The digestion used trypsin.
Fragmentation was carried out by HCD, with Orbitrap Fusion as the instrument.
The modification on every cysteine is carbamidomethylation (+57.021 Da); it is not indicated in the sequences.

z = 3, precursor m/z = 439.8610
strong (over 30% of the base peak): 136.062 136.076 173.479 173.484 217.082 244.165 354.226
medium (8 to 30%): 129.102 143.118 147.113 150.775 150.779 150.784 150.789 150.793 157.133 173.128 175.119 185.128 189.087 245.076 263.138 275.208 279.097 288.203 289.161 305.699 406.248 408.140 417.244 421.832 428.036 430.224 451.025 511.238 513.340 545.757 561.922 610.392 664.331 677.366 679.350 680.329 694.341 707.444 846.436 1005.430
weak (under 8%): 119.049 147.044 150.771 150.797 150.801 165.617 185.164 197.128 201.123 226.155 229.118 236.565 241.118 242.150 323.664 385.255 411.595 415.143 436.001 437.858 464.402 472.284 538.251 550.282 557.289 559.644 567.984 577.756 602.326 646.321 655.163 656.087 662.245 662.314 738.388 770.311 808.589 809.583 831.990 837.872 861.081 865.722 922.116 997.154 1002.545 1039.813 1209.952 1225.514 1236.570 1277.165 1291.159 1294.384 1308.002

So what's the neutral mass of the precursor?
(m/z − 1.00728) × 3 = 1316.561 Da.

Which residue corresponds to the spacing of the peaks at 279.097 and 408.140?
Gap 129.043: glutamate (E), residue mass 129.043.

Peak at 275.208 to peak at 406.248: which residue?
The gap is 131.040, which matches methionine (M), residue mass 131.040.

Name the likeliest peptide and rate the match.
YDEM[Oxidation]VEEMKK - 90%; alternatively YDEMVEEM[Oxidation]KK - 10%
The doubt is over which residue is modified.

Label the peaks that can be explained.
y1+ = 147.113 | y2+ = 275.208 | y3+ = 406.248 | y5+ = 664.331 | y9++ = 577.756 | b2+ = 279.097 | b3+ = 408.140 | y1-H2O+ = 129.102 | y5-H2O+ = 646.321 | y5-H2O++ = 323.664 | y7-CH4SO+ = 846.436 | y8-H2O++ = 511.238 | y9-CH4SO++ = 545.757 | immonium Y = 136.076

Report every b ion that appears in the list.
b2 and b3.